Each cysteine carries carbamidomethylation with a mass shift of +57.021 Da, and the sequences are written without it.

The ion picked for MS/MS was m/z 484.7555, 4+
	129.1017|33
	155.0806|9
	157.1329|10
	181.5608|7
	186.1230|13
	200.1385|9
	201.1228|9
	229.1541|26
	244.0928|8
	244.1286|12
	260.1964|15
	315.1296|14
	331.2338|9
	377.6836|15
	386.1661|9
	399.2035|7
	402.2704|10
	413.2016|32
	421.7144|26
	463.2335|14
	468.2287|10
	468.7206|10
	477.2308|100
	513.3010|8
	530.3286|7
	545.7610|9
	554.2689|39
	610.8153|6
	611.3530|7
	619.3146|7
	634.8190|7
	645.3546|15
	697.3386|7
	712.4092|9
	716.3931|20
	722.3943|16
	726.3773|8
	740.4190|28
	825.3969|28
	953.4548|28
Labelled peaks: 260.1964 y(2) +KL, 331.2338 y(3) +A, 402.2704 y(4) +A, 530.3286 y(5) +Q, 645.3546 y(6) +D, 716.3931 y(7) +A, 468.2287 b(4), 697.3386 b(6) +TQ, 377.6836 b(7) 2+ +G, 825.3969 b(8) +A, 413.2016 b(8) 2+, 953.4548 b(9) +Q, 477.2308 b(9) 2+, 554.2689 b(11) 2+ +PG, 610.8153 b(12) 2+ +L, 513.3010 y(5)-NH3, 726.3773 y(15)-NH3 2+, 468.7206 b(9)-NH3 2+, 545.7610 b(11)-NH3 2+, 155.0806 int PG, 200.1385 int AK, 244.0928 int DQ, 315.1296 int ADQ, 386.1661 int ADQA
Peptide matches:
1) SSRHTQGAQPGLADQAAKL | very high
Modifications: none; Chemical formula: C80H134N28O28; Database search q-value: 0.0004; From protein: SRC kinase signaling inhibitor 1 (SRCIN1, Q9C0H9); Protein positions: 118-136; Organism: Homo sapiens; Observed mass: 1934.993 Da

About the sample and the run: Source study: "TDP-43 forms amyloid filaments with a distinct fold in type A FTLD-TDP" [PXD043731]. Origin (species): Homo sapiens. The protein sample was treated with chymotrypsin for digestion. The fragmentation method was HCD, and the measurements were made on Orbitrap Eclipse.